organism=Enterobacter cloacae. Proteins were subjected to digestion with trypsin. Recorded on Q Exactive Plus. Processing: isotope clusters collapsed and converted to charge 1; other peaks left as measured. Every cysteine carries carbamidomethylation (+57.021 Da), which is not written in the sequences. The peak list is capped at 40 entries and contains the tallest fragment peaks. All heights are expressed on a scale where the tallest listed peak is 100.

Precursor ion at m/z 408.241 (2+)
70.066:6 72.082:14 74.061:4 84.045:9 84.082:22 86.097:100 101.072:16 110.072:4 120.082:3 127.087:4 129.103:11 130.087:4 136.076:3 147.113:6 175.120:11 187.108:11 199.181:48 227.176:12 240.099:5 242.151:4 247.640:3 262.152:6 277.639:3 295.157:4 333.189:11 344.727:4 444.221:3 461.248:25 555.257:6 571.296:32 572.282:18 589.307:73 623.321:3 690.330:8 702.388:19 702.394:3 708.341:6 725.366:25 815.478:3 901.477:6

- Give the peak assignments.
  84.045 is immonium Q-NH3 | 86.097 is immonium L/I | 101.072 is immonium Q | 175.120 is y(1) | 199.181 is a(2) | 227.176 is b(2) | 242.151 is internal LQ | 262.152 is y(2) | 295.157 is y(5)^2 | 333.189 is y(3) | 444.221 is y(4)-NH3 | 461.248 is y(4) | 571.296 is y(5)-H2O | 572.282 is y(5)-NH3 | 589.307 is y(5) | 702.388 is y(6) | 815.478 is prec

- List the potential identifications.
  - LLQQASR [secure, 99%]